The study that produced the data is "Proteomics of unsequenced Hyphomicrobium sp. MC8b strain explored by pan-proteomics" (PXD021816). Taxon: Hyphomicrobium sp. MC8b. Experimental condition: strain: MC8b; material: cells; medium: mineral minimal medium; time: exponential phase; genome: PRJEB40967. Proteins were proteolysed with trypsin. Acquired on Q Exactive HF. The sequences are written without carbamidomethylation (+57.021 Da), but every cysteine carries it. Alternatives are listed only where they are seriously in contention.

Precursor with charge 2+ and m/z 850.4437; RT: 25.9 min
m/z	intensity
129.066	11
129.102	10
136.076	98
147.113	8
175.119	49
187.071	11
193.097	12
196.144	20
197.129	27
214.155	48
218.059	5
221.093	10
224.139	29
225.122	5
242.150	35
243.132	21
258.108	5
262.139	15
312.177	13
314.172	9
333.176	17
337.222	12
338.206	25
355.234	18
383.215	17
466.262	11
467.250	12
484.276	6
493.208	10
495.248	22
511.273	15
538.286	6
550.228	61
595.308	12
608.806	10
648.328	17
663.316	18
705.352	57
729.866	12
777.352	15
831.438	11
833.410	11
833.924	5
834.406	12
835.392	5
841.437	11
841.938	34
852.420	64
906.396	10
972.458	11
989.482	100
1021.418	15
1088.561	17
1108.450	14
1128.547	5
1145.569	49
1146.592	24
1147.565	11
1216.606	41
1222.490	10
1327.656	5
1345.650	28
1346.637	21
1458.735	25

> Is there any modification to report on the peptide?
No.

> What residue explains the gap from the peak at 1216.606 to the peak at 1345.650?
Gap 129.044: glutamate (E), residue mass 129.043.

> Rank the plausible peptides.
QLLEAGVHFGHQAHR
Confidence: confident, 99%

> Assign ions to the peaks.
175.119 → y1
312.177 → y2
383.215 → y3
511.273 → y4
648.328 → y5
705.352 → y6
852.420 → y7
989.482 → y8
495.248 → y8^2+
1145.569 → y10
1216.606 → y11
608.806 → y11^2+
1345.650 → y12
1458.735 → y13
729.866 → y13^2+
242.150 → b2
355.234 → b3
484.276 → b4
595.308 → b11^2+
835.392 → y7-17
972.458 → y8-17
1128.547 → y10-17
224.139 → b2-18
225.122 → b2-17
337.222 → b3-18
338.206 → b3-17
466.262 → b4-18
467.250 → b4-17
538.286 → b5-17
831.438 → b8-17
214.155 → a2
841.437 → prec-18^2+
129.066 → AG internal
243.132 → LE internal
258.108 → EAG internal
314.172 → LEA internal

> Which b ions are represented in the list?
b2, b3, b4 and b11.